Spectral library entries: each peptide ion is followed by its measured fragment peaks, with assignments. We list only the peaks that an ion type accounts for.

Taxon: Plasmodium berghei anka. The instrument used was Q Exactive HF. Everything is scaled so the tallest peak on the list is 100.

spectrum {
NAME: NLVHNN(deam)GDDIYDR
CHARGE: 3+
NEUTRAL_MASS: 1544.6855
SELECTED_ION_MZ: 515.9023
110.072|20 = H immonium
136.076|9 = Y immonium
175.120|34 = y1
200.140|41 = a2
228.135|7 = b2
273.119|6 = y2-NH3
290.146|16 = y2
436.181|7 = y3-NH3
453.209|100 = y3
566.294|27 = y4
610.253|16 = y10^2
681.320|24 = y5
693.326|7 = b6
853.368|10 = y7
963.377|6 = b9-NH3
968.392|9 = y8
980.402|17 = b9
1065.402|6 = y9-NH3
1082.440|23 = y9
}
ID confidence: good

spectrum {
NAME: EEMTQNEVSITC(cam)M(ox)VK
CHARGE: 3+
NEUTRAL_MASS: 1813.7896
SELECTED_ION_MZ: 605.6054
129.102|23 = y1-H2O
130.086|8 = y1-NH3
147.112|15 = y1
173.128|17 = internal SI-CO
187.108|8 = internal VS
201.122|10 = internal SI
230.113|11 = internal TQ
231.098|9 = a2
241.082|13 = b2-H2O
244.093|18 = internal NE
262.081|9 = internal TC(cam)
372.120|12 = b3-H2O
553.243|15 = y4
590.293|31 = y5-CH4SO
654.297|69 = y5
703.384|13 = y6-CH4SO
715.267|11 = b6-H2O
733.275|13 = b6
767.375|20 = y6
790.412|54 = y7-CH4SO
844.311|21 = b7-H2O
854.408|100 = y7
862.314|11 = b7
953.479|11 = y8
}
ID confidence: firm

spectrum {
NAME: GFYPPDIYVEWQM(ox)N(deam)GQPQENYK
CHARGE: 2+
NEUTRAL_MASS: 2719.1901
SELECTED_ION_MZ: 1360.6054
292.168|6 = y2-H2O
310.140|45 = internal PPD
310.177|14 = y2
326.171|16 = internal PDI
350.152|6 = b3-H2O
355.162|7 = internal PQE
368.161|10 = b3
423.224|35 = internal PPDI
469.203|9 = internal PQEN
473.209|5 = internal YPPD
535.256|7 = y4-H2O
553.263|16 = y4
586.286|27 = internal PPDIY
659.288|5 = b6-H2O
685.356|28 = internal PPDIYV
760.362|10 = y6-H2O
762.378|14 = a7
778.373|100 = y6
790.376|17 = b7
889.401|15 = y7-NH3
946.418|10 = y8-NH3
953.435|7 = b8
963.452|63 = y8
1060.471|6 = y9-H2O
1061.468|6 = y9-NH3
1078.478|25 = y9
1145.031|23 = y19-CH4SO^2
1161.533|8 = y10-CH4SO
1168.524|12 = y19-NH3^2
1177.037|31 = y19^2
1177.528|51 = y19^2 iso1
1178.012|23 = y19^2 iso2
1225.518|11 = y10
1336.542|9 = y11-NH3
1353.587|5 = y11
1475.661|16 = y12-CH4SO
1539.666|16 = y12
1604.699|11 = y13-CH4SO
1651.686|5 = y13-NH3
1668.691|16 = y13
1703.788|5 = y14-CH4SO
1767.754|10 = y14
1866.854|7 = y15-CH4SO
1930.819|8 = y15
2255.997|6 = y18
}
ID confidence: firm